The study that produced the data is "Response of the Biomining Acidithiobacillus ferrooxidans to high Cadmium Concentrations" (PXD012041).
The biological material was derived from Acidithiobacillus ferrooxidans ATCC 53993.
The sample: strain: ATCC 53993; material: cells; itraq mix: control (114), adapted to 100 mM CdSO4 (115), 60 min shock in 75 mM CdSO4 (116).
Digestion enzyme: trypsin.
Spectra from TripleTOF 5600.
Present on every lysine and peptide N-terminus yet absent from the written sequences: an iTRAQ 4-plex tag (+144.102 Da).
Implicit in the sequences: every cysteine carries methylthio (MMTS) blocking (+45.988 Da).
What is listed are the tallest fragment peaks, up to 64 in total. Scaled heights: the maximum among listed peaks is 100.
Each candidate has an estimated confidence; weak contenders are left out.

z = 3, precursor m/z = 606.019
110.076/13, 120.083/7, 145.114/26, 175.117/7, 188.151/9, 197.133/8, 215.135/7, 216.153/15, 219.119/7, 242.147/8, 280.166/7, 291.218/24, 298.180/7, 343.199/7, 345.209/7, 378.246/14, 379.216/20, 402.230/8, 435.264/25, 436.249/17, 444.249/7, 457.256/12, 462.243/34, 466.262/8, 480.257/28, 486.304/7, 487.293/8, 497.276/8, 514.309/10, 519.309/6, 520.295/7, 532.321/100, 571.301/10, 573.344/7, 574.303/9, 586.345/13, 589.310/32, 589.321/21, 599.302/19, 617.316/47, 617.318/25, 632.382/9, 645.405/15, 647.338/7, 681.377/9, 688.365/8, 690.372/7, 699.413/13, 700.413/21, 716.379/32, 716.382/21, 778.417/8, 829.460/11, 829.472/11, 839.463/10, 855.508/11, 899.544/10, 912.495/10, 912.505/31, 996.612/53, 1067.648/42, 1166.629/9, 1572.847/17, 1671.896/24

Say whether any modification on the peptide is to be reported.
The answer is no.

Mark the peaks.
291.22 [y1 +K], 378.25 [y2 +S], 435.26 [y3 +G], 532.32 [y4 +P], 645.41 [y5 +L], 379.22 [b2 +AY], 480.26 [b3 +T], 617.32 [b4 +H], 716.38 [b5 +V], 829.47 [b6 +I], 514.31 [y4-H2O], 462.24 [b3-H2O], 599.30 [b4-H2O], 912.51 [b7-H2O], 188.15 [a1], 589.32 [a4], 343.20 [TLQ internal]

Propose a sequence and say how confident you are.
AYTHVITLQLPGSK - very strong, 99%

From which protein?
Large ribosomal subunit protein bL25 (rplY, A0A2W1K076), residues 58 to 71.

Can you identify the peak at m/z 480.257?
The peak at m/z 480.257 is the ion b3, which here means the first 3 residues (AYT), charge 1+.

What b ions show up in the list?
b2, b3, b4, b5 and b6.